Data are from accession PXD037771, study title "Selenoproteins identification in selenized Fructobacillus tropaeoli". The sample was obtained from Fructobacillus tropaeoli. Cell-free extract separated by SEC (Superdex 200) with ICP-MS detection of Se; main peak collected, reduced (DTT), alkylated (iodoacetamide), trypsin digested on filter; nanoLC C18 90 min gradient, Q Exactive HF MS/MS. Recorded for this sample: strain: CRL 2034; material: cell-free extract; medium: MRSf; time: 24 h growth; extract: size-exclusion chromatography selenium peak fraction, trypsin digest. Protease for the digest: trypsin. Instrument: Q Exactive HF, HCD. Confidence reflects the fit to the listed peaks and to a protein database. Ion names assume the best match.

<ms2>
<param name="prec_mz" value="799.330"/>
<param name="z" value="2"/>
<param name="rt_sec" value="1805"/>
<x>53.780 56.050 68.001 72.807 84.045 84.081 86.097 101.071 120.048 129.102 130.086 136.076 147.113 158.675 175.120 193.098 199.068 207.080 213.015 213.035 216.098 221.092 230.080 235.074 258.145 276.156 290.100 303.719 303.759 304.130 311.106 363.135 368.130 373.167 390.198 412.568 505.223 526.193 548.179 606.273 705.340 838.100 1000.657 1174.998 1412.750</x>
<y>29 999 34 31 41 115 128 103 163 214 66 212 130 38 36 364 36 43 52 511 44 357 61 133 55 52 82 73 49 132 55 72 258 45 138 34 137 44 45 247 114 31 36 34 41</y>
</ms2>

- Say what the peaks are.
  immonium E-H2O (84.045); immonium K-NH3 (84.081); immonium Q (101.071); y1-H2O (129.102); y1-NH3 (130.086); immonium Y (136.076); y1 (147.113); a2 (193.098); b2 (221.092); y2-H2O (258.145); y2 (276.156); b3-CH4SO (304.130); M[Oxidation]SQ internal (363.135); b3 (368.130); y3-NH3 (373.167); y3 (390.198); y4 (505.223); y5 (606.273); y6 (705.340)

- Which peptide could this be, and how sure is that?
  GYM[Oxidation]SQYM[Oxidation]VTDNEK
Chance of being right: 99%
Other possibilities: none

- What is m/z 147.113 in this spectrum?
  Assignment for m/z 147.113: y1, i.e. the last residue (K), charge 1+.

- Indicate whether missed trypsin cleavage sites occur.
  The peptide contains none.